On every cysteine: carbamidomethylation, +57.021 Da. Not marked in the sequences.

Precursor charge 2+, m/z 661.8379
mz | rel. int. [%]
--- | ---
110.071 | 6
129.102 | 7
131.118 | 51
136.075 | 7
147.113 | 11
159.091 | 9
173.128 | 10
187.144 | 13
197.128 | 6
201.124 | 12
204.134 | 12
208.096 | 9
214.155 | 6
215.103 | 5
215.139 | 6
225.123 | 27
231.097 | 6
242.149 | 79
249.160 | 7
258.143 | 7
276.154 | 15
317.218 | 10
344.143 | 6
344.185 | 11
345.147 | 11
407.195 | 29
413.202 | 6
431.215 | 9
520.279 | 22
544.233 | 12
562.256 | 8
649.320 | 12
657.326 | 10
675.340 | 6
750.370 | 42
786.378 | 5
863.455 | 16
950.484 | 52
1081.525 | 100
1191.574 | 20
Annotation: 129.102 (y1-H2O), 147.113 (y1), 173.128 (int SI-CO), 187.144 (int IT-CO), 197.128 (int IT-H2O), 201.124 (int SI), 214.155 (a2), 215.139 (int IT), 225.123 (b2-NH3), 231.097 (int TE), 242.149 (b2), 258.143 (y2-H2O), 276.154 (y2), 407.195 (y3), 431.215 (int SITE), 520.279 (y4), 649.320 (y5), 657.326 (b6-NH3), 750.370 (y6), 863.455 (y7), 950.484 (y8), 1081.525 (y9), 1191.574 (y10-H2O)
Shortlist:
1) LQMSITEIMEK: 0.99
Mods: none | Calculated monoisotopic mass: 1321.6622 Da | Precursor error: -0.7 ppm | Share of listed intensity explained: 74% | Bonds covered: 9 of 10 | Residues the ladder does not order: L1-Q2

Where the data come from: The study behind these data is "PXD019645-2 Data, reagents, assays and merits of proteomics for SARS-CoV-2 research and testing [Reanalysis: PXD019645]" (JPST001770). For digestion, trypsin was used. Analysis was carried out on Orbitrap Fusion Lumos.